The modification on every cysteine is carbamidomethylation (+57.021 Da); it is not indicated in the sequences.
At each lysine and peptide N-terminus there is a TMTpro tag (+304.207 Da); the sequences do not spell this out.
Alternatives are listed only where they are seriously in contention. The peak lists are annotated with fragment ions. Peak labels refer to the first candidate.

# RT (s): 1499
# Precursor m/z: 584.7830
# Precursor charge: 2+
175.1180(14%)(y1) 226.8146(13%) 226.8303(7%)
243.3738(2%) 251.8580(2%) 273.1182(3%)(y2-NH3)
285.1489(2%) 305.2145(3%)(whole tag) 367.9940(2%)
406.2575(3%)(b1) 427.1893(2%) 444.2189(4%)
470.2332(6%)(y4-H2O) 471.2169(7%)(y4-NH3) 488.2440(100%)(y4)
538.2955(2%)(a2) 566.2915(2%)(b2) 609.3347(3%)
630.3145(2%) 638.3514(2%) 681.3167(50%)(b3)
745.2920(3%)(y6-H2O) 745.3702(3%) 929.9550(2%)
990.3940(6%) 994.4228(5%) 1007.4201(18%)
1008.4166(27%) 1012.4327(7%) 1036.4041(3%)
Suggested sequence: TCDPTDR
Certainty: 0.80
Runners-up: other (0.20)
Observed mass: 1167.551 Da

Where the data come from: The peptides result from digestion with trypsin. The instrument was Orbitrap Fusion Lumos.